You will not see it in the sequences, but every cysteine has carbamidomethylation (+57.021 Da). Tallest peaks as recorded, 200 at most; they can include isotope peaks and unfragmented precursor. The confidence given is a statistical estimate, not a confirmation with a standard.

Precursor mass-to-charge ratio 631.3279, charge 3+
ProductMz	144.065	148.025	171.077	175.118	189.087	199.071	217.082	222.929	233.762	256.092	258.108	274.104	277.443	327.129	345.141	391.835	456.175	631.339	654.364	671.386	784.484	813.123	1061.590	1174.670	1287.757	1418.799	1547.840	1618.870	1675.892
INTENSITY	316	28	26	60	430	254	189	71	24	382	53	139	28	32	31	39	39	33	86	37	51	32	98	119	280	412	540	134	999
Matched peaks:
y1 175.118
y6 671.386
y7 784.484
y9 1061.590
y10 1174.670
y11 1287.757
y12 1418.799
y13 1547.840
y14 1618.870
y15 1675.892
b2 217.082
b3 274.104
b4 345.141
y6-17 654.364
b2-18 199.071
b3-18 256.092
b4-18 327.129
b5-18 456.175
a2 189.087
int GAE 258.108
Candidates, best first:
  DTGAEMLLNYLPVGSRR (99%)
Formula: C81H134N24O26S | Mass error: -0.2 ppm | Explained intensity: 88% | Protein: Myo-inositol-1-phosphate synthase (ino, A0A060HMU4) | Residues: 135-151 | Organism: Nitrososphaera viennensis | Order taken from the database: D1-T2, N9-Y10, P12-R16

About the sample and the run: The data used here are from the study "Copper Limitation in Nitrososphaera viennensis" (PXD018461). Taxon: Nitrososphaera viennensis EN76. Experimental condition: strain: EN76; material: cells; treatment: copper limitation (TETA chelator); time: 13 days; extract: TRIzol protein extract. Protease for the digest: trypsin. Tandem mass spectra were obtained on Q Exactive Plus. The peak lists were processed by MaxQuant, which moves fragments of known charge to their 1+ m/z.